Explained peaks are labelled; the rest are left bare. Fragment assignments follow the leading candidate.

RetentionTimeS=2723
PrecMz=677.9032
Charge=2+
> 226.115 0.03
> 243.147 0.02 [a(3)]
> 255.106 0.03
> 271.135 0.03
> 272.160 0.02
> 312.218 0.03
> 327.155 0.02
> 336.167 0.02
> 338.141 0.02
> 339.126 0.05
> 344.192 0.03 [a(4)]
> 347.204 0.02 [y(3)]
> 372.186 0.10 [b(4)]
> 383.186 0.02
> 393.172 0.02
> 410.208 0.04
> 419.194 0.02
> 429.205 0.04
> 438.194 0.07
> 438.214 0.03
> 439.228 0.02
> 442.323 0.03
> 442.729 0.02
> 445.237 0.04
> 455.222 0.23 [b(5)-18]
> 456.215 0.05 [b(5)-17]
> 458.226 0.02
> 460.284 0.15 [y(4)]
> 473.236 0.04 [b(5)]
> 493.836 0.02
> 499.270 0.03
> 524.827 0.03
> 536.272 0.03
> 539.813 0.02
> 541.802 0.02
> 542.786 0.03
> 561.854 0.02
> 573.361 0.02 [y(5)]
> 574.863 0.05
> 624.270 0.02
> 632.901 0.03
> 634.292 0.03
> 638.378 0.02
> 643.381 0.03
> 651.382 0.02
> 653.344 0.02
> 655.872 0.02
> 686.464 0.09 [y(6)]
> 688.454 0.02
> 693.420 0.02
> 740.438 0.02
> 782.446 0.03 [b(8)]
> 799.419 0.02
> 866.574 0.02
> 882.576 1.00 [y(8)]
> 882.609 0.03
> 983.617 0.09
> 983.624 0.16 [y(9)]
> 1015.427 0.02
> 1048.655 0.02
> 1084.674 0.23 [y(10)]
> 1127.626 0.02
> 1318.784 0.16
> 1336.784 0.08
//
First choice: GNVTTPVLILTAR
P(correct): 99%
Molecular formula: C60H107N17O18 | Theoretical neutral mass: 1353.7980 Da | Precursor error: -4.5 ppm | Explained intensity: 58% | Taxon: Caulobacter vibrioides | Residues whose order the peaks leave open: G1-V3, P6-V7, T11-R13

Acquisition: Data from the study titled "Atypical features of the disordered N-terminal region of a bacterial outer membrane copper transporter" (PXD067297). The sample comes from Caulobacter vibrioides NA1000. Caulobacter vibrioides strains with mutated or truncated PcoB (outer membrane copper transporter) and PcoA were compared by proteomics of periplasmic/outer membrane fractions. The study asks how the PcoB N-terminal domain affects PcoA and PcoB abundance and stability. Recorded for this sample: strain: NA1000; medium: PYE. Enzyme: trypsin. Instrument: timsTOF Pro.